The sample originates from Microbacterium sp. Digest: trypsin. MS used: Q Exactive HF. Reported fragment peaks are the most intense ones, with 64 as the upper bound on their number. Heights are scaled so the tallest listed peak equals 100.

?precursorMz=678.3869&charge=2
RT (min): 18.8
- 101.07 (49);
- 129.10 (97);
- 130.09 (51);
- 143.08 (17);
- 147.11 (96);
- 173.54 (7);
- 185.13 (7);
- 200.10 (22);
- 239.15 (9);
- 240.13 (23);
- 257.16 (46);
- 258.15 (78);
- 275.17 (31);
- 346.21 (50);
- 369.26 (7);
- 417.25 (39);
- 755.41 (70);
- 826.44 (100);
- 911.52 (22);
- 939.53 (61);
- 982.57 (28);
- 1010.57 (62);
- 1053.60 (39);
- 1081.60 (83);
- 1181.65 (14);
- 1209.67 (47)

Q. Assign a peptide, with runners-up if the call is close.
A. LVRAEADAIAAQK, 99%

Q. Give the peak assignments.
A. 147.11 = y1, 275.17 = y2, 346.21 = y3, 417.25 = y4, 369.26 = b3, 755.41 = b7, 826.44 = b8, 939.53 = b9, 1010.57 = b10, 1081.60 = b11, 1209.67 = b12, 129.10 = y1-H2O, 130.09 = y1-NH3, 257.16 = y2-H2O, 258.15 = y2-NH3, 982.57 = a10, 1053.60 = a11, 143.08 = internal-AA, 185.13 = internal-AI, 200.10 = internal-AQ, 101.07 = Q immonium

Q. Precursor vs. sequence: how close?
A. The theoretical value, m/z 678.3857, yields a relative error of +1.8 ppm.

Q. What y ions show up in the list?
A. y1, y2, y3 and y4.

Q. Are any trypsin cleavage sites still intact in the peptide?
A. Uncut after R3; total 1.

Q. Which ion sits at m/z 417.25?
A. The ion y4 gives the peak at m/z 417.25; it corresponds to the last 4 residues (AAQK), charge 1+.